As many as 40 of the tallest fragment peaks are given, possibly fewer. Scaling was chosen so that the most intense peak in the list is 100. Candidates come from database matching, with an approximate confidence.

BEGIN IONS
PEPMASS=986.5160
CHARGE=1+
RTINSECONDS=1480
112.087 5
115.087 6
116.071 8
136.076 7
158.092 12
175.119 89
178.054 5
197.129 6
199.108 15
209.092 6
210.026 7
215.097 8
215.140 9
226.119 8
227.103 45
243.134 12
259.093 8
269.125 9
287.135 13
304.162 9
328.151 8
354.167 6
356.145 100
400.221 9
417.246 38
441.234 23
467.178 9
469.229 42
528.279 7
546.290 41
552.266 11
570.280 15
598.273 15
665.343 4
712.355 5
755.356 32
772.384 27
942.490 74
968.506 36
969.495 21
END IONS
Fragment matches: 175.119 = y1 | 304.162 = y2 | 417.246 = y3 | 546.290 = y4 | 772.384 = y6 | 215.140 = b2 | 441.234 = b4 | 570.280 = b5 | 528.279 = y4-H2O | 755.356 = y6-NH3 | 552.266 = b5-H2O | 968.506 = parent-H2O | 969.495 = parent-NH3 | 199.108 = int(TP) | 209.092 = int(PE-H2O) | 227.103 = int(PE) | 243.134 = int(EI) | 259.093 = int(EE) | 328.151 = int(TPE) | 356.145 = int(PEE) | 469.229 = int(PEEI) | 598.273 = int(PEEIE) | 112.087 = immonium R-NH3
Rank 1: LTPEEIER (secure, 99%)
Modified residues: none; Molecular formula: C42H71N11O16; Calculated mass: 985.5080 Da; Mass error: +0.7 ppm; Backbone bonds with an ion: 5 of 7; Taxon: Mus musculus; Observed mass: 985.509 Da

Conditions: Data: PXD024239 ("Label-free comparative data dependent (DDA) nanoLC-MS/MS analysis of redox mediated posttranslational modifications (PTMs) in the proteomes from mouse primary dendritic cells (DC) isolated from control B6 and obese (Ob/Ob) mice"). Sample organism: Mus musculus. Splenic dendritic cells (Flt3-L expanded) lysed; reduced (TCEP), alkylated (iodoacetamide), digested with Lys-C, trypsin and Glu-C; C18 desalted. Easy nLC 1000, 120 min gradient, Q Exactive HF positive DDA top15 HCD; technical duplicates. Proteolysis: trypsin. Spectra were acquired on Q Exactive HF.